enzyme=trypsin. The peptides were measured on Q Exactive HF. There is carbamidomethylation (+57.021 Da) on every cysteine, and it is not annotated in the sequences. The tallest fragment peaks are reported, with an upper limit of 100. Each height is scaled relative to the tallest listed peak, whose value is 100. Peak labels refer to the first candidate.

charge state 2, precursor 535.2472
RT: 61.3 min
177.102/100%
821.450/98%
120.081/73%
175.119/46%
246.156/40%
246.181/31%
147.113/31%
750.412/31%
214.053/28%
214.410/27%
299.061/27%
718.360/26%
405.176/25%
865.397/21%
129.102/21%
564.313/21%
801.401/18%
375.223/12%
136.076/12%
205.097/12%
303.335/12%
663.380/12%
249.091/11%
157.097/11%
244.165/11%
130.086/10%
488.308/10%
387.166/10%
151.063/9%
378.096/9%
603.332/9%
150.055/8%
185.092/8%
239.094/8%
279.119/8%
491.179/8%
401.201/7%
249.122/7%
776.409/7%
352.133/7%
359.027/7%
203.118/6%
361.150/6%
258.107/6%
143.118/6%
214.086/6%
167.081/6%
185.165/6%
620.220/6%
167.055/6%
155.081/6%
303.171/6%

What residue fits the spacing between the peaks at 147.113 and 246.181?
Observed 99.068, residue mass 99.068, matched to valine (V).

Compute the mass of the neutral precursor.
It is 1068.480 Da, since (m/z − 1.00728) × 2 gives that value.

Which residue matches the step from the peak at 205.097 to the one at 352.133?
Spacing 147.036 -> methionine (M) with oxidation, residue mass 147.035.

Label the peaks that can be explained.
Imm-F	120.08
y1-H2O	129.10
y1-NH3	130.09
y1	147.11
a2	177.10
b2	205.10
y2	246.18
b3	352.13
y3	375.22
int(M[+15.9949]DD)	378.10
y4	488.31
int(M[+15.9949]DDI)	491.18
y5	603.33
y6	718.36
y7-CH4SO	801.40
y7	865.40

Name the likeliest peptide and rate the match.
GFM[+15.9949]DDIEVK [0.99]

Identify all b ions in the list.
b2 and b3.